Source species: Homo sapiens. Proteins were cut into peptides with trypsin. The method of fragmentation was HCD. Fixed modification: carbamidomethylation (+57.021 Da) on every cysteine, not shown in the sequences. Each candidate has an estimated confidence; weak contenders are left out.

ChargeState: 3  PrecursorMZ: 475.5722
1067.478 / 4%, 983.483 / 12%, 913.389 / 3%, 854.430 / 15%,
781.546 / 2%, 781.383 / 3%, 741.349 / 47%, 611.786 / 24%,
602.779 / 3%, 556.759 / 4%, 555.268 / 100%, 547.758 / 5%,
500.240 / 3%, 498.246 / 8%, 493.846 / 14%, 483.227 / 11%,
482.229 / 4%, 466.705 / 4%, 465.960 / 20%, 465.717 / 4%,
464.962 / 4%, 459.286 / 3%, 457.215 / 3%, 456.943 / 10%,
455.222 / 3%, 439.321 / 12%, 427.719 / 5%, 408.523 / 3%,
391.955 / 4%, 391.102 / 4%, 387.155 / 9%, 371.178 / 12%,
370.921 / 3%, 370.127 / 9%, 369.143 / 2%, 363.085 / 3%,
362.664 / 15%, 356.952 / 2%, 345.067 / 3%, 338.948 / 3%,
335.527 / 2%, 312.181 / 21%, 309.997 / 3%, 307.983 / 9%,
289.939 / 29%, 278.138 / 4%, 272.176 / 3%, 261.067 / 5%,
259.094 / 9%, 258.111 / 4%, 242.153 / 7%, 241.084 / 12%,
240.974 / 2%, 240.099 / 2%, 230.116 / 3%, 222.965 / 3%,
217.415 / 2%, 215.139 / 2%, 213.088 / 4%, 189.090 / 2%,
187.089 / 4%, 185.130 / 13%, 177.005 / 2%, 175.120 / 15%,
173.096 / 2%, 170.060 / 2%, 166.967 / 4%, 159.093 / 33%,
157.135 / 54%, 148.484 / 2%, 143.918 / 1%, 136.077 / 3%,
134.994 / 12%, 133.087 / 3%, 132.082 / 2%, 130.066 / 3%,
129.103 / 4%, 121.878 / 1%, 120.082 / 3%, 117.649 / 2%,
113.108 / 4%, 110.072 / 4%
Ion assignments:
110.072 → immonium H
157.135 → a2
159.093 → immonium W
175.120 → y1
185.130 → b2
230.116 → internal QE-CO
240.099 → internal QE-H2O
241.084 → internal EE-H2O
242.153 → internal LQ
258.111 → internal QE
259.094 → internal EE
278.138 → y5^2
312.181 → y2
362.664 → y6-NH3^2
369.143 → internal QEE-H2O
371.178 → y6^2
387.155 → internal QEE
427.719 → y7^2
498.246 → y4
500.240 → internal LQEE
547.758 → y9-H2O^2
555.268 → y5
556.759 → y9^2
611.786 → y10-H2O^2
741.349 → y6
854.430 → y7
983.483 → y8
Interpretation: ALQEELWGGEHR - very strong
Calculated monoisotopic mass: 1423.6844 Da | Error: +7.3 ppm | Matched intensity: 63% | Cleavages seen: 9 of 11 | Protein match: Protein KRBA1 (KRBA1, A5PL33) | Residues: 1012-1023 | Neutral mass: 1423.695 Da